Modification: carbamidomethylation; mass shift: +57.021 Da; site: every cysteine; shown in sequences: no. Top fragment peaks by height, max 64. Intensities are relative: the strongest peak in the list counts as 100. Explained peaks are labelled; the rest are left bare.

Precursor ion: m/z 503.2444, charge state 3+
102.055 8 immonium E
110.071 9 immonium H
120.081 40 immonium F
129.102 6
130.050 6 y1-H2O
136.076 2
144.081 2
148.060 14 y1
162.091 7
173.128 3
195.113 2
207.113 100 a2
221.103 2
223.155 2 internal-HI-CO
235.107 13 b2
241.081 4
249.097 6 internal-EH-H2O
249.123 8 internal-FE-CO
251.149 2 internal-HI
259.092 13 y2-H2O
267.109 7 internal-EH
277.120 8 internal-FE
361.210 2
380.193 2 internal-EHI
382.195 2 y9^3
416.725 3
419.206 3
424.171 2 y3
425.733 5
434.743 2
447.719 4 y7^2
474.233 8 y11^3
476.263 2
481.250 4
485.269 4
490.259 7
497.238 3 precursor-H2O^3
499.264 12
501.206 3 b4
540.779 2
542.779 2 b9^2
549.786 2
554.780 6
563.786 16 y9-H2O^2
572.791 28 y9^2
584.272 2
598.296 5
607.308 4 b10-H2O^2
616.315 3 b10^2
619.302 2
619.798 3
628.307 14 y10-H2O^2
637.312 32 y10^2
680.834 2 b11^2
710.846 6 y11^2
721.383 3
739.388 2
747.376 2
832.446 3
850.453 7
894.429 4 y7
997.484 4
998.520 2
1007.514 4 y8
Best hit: SFEHIREGKFEE
Conf.: very strong, 99%
Molecular formula: C67H98N18O22; Calculated monoisotopic mass: 1506.7103 Da; Cleavages seen: 8 of 11; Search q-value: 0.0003; From protein: V-type proton ATPase 116 kDa subunit a 1 (ATP6V0A1, Q93050); Location: 826-837; Organism: Homo sapiens; Neutral mass: 1506.711 Da

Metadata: Derived from Homo sapiens. Experimental condition: material: prefrontal cortex, sarkosyl-insoluble filament extract; clinical group: FTLD-TDP type C; extract: sarkosyl-insoluble, chymotrypsin digest; fraction: 2. Peptides were generated by digestion with chymotrypsin. The instrument in this experiment was Q Exactive Plus; ions were fragmented by HCD.